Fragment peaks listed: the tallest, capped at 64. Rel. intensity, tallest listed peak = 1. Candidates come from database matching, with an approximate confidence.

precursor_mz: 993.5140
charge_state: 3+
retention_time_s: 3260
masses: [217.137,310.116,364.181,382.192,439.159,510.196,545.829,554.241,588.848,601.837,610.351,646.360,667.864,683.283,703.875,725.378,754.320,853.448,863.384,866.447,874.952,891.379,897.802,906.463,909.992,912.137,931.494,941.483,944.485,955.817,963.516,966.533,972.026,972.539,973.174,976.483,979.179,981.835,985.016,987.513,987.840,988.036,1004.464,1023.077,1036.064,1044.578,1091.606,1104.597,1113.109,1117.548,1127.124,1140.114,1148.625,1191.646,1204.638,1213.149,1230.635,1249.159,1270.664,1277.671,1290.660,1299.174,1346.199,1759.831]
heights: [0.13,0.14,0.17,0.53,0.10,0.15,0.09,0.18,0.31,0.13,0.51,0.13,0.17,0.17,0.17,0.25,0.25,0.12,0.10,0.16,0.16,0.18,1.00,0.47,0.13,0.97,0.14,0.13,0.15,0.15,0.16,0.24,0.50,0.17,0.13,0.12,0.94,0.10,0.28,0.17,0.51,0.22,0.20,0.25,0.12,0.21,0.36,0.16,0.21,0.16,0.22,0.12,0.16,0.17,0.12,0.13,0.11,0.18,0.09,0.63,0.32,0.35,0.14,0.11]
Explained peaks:
  545.829 y(9)^2+
  610.351 y(10)^2+ +E
  667.864 y(11)^2+ +D
  725.378 y(12)^2+ +D
  874.952 y(15)^2+ +ALD
  931.494 y(16)^2+ +L
  988.036 y(17)^2+ +L
  1044.578 y(18)^2+ +L
  1113.109 y(19)^2+ +H
  1148.625 y(20)^2+ +A
  1213.149 y(21)^2+ +E
  1270.664 y(22)^2+ +D
  1299.174 y(23)^2+ +G
  866.447 y(23)^3+
  912.137 y(24)^3+ +H
  955.817 y(25)^3+ +M
  382.192 b(3) +LMH
  554.241 b(5) +GD
  683.283 b(6) +E
  754.320 b(7) +A
  891.379 b(8) +H
  1004.464 b(9) +L
  1117.548 b(10) +L
  1230.635 b(11) +L
  1759.831 b(16)
  601.837 y(10)-NH3^2+
  1036.064 y(18)-NH3^2+
  1104.597 y(19)-NH3^2+
  1140.114 y(20)-NH3^2+
  1204.638 y(21)-NH3^2+
  1290.660 y(23)-NH3^2+
  364.181 b(3)-H2O
  217.137 a(2)
  863.384 a(8)
  987.513 precursor-H2O^3+
  987.840 precursor-NH3^3+
  310.116 int(HGD)
  439.159 int(HGDE)
Proposed sequence: LMHGDEAHLLLALDDDERK[Carbamyl]SVLAFAR
Confidence: very likely
Modifications: carbamylation on K19
Molecular formula: C129H208N38O41S
Cleavages seen: 15 of 25
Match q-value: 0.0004
Protein's organism: Candidatus Nitrospira
Observed mass: 2977.520 Da
Order taken from the database: A12-D14, R18-R26

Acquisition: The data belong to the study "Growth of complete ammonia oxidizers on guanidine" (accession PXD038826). organism=Candidatus Nitrospira inopinata. Cleaved with trypsin. The spectra come from Q Exactive HF, and fragmentation was by HCD.